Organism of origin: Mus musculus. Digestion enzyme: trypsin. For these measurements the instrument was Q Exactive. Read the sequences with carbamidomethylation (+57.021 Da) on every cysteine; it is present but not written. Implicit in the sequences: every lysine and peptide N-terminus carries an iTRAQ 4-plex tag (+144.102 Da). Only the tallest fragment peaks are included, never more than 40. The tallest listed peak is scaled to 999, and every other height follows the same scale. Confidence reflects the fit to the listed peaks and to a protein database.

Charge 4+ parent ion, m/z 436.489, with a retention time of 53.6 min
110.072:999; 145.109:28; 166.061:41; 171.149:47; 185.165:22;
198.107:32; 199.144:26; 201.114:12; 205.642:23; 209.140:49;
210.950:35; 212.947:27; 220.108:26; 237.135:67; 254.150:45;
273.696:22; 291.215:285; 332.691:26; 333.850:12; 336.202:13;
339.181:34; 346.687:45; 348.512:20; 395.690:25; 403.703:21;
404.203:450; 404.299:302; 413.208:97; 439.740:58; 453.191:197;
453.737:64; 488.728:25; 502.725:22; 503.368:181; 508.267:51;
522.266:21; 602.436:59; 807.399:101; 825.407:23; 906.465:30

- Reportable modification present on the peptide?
  The answer is yes: phosphorylation on S3.

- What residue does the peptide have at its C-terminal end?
  Lysine, symbol K.

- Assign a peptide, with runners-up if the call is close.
    RHS[+79.9663]GQDVHVVLK (99%)

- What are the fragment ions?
  110.07 H immonium; 145.11 whole tag; 171.15 int(VV-28); 199.14 int(VV); 209.14 int(VH-28); 237.14 int(VH); 254.15 b3-98^2+; 291.22 y1; 336.20 int(VHV); 346.69 b5-98^2+; 404.20 b6-98^2+; 404.30 y2; 453.19 b6^2+; 453.74 b7-98^2+; 502.73 b7^2+; 503.37 y3; 522.27 b8-98^2+; 602.44 y4; 807.40 b6-98; 906.47 b7-98

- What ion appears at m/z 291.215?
  Peak m/z 291.215 -> y1: the last residue (K), charge 1+.

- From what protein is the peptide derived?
  NSFL1 cofactor p47 (Nsfl1c, Q9CZ44), residues 174 to 185.

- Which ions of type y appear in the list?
  y1, y2, y3 and y4.

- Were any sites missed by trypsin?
  The count is 1, after R1.